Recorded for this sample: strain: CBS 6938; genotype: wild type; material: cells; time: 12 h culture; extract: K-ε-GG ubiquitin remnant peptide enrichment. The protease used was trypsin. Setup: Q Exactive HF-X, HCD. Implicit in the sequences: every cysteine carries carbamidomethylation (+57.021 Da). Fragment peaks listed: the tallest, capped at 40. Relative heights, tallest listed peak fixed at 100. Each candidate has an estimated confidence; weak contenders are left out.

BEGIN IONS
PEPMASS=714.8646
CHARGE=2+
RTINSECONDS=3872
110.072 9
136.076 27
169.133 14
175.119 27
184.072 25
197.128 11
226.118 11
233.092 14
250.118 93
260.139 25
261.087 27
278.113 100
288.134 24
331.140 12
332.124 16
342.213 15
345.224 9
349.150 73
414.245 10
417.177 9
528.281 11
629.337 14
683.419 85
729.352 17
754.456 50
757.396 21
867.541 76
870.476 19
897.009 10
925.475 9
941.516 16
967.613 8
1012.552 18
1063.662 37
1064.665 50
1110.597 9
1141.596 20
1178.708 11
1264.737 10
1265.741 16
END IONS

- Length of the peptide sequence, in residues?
  A total of 13 residues.

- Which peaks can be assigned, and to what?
  * 175.119 = y1 +R
* 414.245 = y4 +PAA
* 629.337 = y6 +TN
* 757.396 = y7 +Q
* 870.476 = y8 +L
* 941.516 = y9 +A
* 1012.552 = y10 +A
* 1141.596 = y11 +E
* 288.134 = b2 +TW
* 417.177 = b3 +E
* 260.139 = a2

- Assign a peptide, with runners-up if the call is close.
  TWEAALQTNPAAR
Confidence: very strong

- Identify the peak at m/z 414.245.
  Ion: y4. m/z: 414.245. Corresponds to the last 4 residues (PAAR), charge 1+.

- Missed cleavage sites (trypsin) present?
  None were missed.